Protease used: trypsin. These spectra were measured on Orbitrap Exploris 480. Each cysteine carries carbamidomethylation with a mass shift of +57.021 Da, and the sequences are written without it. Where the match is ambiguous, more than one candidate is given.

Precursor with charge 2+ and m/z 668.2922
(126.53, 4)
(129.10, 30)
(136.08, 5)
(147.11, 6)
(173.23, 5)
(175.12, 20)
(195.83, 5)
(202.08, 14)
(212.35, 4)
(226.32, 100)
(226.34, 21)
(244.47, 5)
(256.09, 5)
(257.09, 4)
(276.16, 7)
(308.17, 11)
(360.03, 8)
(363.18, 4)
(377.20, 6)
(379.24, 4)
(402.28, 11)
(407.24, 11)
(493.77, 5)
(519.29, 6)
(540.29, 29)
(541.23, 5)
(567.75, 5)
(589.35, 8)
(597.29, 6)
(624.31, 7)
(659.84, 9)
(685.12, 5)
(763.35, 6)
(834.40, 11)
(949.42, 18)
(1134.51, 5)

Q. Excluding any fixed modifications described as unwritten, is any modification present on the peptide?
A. Nope.

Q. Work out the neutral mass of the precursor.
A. M = (m/z − 1.00728) × 2 = 1334.570 Da.

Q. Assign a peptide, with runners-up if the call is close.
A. NSNADAEDKSER (confidence 99%)

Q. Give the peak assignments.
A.
* 175.12 = y1
* 202.08 = b2
* 519.29 = y4
* 567.75 = y10²⁺
* 763.35 = y6
* 834.40 = y7
* 949.42 = y8
* 1134.51 = y10